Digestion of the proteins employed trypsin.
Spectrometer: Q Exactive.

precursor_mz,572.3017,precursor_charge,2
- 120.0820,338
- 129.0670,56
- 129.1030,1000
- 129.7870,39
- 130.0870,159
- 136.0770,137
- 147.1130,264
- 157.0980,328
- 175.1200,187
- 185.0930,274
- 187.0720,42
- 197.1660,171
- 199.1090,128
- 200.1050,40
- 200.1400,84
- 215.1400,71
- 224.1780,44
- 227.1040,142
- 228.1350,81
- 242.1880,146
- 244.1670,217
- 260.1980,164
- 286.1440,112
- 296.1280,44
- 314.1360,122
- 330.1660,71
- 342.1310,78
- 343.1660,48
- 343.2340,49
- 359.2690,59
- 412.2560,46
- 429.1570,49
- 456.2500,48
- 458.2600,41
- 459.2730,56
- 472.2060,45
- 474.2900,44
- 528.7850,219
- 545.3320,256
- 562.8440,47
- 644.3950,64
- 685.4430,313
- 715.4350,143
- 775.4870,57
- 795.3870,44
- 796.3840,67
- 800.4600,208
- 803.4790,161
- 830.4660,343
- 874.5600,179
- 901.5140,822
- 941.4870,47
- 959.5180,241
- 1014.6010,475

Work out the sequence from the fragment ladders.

The 2+ precursor ion, m/z 572.3017, has neutral mass 1142.589 Da.

The y ions, taken from the C-terminus, build up from water plus a proton (19.018):
y1 147.1130: +128.0952 = K
y2 260.1980: +113.0850 = L/I
y3 359.2690: +99.0710 = V
y4 474.2900: +115.0210 = D
y5 545.3320: +71.0420 = A
y6 644.3950: +99.0630 = V
y7 715.4350: +71.0400 = A
y8 830.4660: +115.0310 = D
y9 959.5180: +129.0520 = E
Taking the last y ion from MH+ leaves 184.08 = perhaps P + S (order unknown)

For the b series, read from the N-terminus and start from a proton (1.007):
b2 185.0930: +184.0857 = perhaps P + S (order unknown)
b3 314.1360: +129.0430 = E
b4 429.1570: +115.0210 = D

That gives (184.0857 Da)EDAVADVLK; these steps do not settle the rest. Leu and Ile weigh the same, so both are written L.

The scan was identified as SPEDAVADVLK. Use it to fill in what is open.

184.0857 Da is SP, whose residues add up to 184.085.
The peptide's calculated mass is 1142.582 Da.

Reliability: 0.99
Peaks accounted for:
129.1030	y1-H2O
130.0870	y1-NH3
147.1130	y1
157.0980	a2
185.0930	b2
242.1880	y2-H2O
260.1980	y2
286.1440	a3
296.1280	b3-H2O
314.1360	b3
342.1310	PED internal
359.2690	y3
429.1570	b4
474.2900	y4
528.7850	y10 2+
545.3320	y5
644.3950	y6
715.4350	y7
830.4660	y8
941.4870	y9-H2O
959.5180	y9